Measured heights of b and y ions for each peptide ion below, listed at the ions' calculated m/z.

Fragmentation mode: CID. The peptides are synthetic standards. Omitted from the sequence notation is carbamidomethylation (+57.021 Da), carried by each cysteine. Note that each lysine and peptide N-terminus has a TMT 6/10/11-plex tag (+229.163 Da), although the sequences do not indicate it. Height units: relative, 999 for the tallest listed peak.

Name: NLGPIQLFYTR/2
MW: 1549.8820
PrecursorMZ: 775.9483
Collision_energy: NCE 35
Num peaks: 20
276.167 30 y2
344.213 659 b1
439.230 80 y3
457.297 490 b2
470.766 10 y7++
514.319 549 b3
586.298 130 y4
611.371 30 b4
699.382 120 y5
724.456 210 b5
827.441 120 y6
852.514 360 b6
940.525 20 y7
965.598 310 b7
1037.578 430 y8
1094.599 999 y9
1112.667 270 b8
1207.683 400 y10
1275.730 110 b9
1376.778 150 b10

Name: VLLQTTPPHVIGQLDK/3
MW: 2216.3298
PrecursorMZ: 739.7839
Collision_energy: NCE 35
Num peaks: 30
329.239 30 b1
376.276 230 y1
442.323 40 b2
491.303 200 y2
555.407 90 b3
569.843 90 y8++
604.387 180 y3
608.866 789 b9++
618.369 50 y9++
658.400 999 b10++
666.896 679 y10++
683.465 80 b4
714.942 739 b11++
717.419 110 y11++
732.445 70 y4
767.943 30 y12++
784.513 80 b5
789.467 559 y5
807.482 160 b13++
864.024 150 b14++
885.561 509 b6
888.514 40 y14++
902.551 470 y6
921.538 230 b15++
945.057 60 y15++
1001.619 130 y7
1138.678 30 y8
1216.725 30 b9
1235.731 60 y9
1332.784 50 y10

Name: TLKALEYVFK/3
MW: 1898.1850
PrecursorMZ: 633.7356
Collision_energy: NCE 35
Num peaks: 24
331.218 40 b1
376.276 130 y1
401.284 170 b3++
436.802 300 b4++
444.302 40 b2
493.344 290 b5++
523.344 490 y2
557.865 999 b6++
622.413 170 y3
639.397 400 b7++
688.931 490 b8++
728.452 90 y8++
762.466 110 b9++
784.994 90 y9++
785.476 410 y4
801.560 10 b3
872.597 929 b4
914.518 170 y5
985.681 20 b5
1027.603 50 y6
1098.640 40 y7
1114.724 30 b6
1277.787 10 b7
1376.855 20 b8

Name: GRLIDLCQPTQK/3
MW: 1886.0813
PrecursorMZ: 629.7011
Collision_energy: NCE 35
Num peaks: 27
222.150 40 b2++
278.692 20 b3++
303.195 10 y3++
335.234 40 b4++
351.721 120 y4++
376.276 170 y1
392.748 999 b5++
443.293 10 b2
449.290 70 b6++
504.334 170 y2
529.305 260 b7++
556.377 10 b3
593.334 969 b8++
605.382 160 y3
609.821 30 y8++
641.861 50 b9++
669.461 30 b4
692.384 60 b10++
702.435 849 y4
756.414 110 b11++
784.488 100 b5
830.493 70 y5
897.572 30 b6
990.524 30 y6
1057.603 40 b7
1103.608 220 y7
1185.661 120 b8

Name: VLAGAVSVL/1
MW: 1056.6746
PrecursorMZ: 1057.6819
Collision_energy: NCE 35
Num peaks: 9
329.239 62 b1
442.323 140 b2
513.360 187 b3
570.381 203 b4
641.418 640 b5
729.451 16 y8
740.487 999 b6
827.519 640 b7
926.587 328 b8

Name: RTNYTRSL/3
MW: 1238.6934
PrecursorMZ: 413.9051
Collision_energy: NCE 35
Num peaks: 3
375.235 999 y3
476.283 999 y4
639.346 333 y5